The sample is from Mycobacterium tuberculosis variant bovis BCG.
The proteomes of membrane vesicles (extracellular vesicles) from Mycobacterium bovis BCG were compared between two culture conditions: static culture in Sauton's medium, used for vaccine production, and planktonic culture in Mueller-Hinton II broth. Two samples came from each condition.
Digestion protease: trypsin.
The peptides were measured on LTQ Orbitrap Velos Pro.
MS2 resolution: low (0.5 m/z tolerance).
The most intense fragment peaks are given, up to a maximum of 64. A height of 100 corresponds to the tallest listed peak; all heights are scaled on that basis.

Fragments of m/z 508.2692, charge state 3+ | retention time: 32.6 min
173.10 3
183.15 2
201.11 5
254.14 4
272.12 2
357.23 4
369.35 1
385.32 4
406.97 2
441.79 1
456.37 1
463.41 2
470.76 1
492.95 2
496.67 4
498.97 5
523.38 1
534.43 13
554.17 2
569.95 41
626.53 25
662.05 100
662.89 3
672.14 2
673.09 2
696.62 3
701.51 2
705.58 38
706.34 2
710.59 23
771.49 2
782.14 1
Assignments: 498.97: y9++ | 534.43: y10++ +A | 569.95: y11++ +A | 662.05: y13++ +AI | 705.58: y14++ +S | 201.11: b2 +LS | 385.32: b4 +AI | 254.14: b3-H2O | 173.10: a2 | 357.23: a4 | 626.53: y12++ or y5
First choice: LSAIAAALADAEHNR
Certainty: firm, 99%
Close rivals: none
Modified residues: none | Formula: C64H107N21O22 | Calculated monoisotopic mass: 1521.7900 Da | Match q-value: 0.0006 | Observed mass: 1521.786 Da